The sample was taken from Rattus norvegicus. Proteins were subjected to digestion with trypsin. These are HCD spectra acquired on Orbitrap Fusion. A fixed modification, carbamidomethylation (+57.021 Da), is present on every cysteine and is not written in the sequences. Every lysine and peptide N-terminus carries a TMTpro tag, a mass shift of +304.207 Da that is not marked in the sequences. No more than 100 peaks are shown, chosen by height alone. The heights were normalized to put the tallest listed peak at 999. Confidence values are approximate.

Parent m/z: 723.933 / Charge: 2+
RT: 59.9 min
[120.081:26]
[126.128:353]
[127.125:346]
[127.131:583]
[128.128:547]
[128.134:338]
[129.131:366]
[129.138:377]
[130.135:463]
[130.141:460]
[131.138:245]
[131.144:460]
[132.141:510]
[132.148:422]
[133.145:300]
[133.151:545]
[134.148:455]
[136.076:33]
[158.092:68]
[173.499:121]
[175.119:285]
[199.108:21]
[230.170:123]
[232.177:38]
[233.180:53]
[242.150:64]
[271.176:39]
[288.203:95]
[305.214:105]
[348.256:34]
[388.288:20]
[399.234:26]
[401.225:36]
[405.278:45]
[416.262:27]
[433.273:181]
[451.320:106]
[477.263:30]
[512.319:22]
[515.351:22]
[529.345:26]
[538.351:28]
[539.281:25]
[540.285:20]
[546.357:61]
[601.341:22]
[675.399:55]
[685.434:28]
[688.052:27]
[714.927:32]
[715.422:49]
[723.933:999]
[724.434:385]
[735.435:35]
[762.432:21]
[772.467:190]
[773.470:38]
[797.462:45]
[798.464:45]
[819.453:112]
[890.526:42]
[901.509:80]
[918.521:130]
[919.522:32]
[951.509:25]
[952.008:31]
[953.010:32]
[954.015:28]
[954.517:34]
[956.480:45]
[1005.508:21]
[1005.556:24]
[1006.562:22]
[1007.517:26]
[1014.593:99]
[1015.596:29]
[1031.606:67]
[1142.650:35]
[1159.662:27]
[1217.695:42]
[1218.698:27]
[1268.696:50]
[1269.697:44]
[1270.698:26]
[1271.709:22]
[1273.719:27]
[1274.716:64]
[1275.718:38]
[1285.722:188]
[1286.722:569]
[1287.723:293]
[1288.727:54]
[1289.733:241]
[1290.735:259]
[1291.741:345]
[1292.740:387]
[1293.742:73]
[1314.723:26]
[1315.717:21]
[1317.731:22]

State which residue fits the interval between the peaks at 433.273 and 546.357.
The gap amounts to 113.084; the matching residue is leucine or isoleucine (L/I) at residue mass 113.084.

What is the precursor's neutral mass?
1445.851 Da. Working: subtract the proton mass 1.00728 from the m/z, then multiply by 2.

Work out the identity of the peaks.
y1 at 175.119, y2 at 288.203, y3 at 416.262, y4 at 529.345, y6 at 685.434, y7 at 772.467, y8 at 901.509, y9 at 1014.593, b1 at 433.273, b2 at 546.357, b3 at 675.399, b4 at 762.432, b5 at 819.453, b6 at 918.521, b7 at 1031.606, b8 at 1159.662, y1-NH3 at 158.092, y2-NH3 at 271.176, y3-NH3 at 399.234, y4-NH3 at 512.319, a1 at 405.278, a6 at 890.526, prec-H2O²⁺ at 714.927, prec-NH3²⁺ at 715.422, prec²⁺ at 723.933, intact tag at 305.214, tag reporter at 126.128, tag reporter at 127.125, tag reporter at 127.131, tag reporter at 128.128, tag reporter at 128.134, tag reporter at 129.131, tag reporter at 129.138, tag reporter at 130.135, tag reporter at 130.141, tag reporter at 131.138, tag reporter at 131.144, tag reporter at 132.141, tag reporter at 132.148, tag reporter at 133.145, tag reporter at 133.151, tag reporter at 134.148, prec²⁺ iso1 at 724.434, y7 iso1 at 773.470, b6 iso1 at 919.522, y9 iso1 at 1015.596

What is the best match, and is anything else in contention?
QLESGVLQIR [near certain, 99%]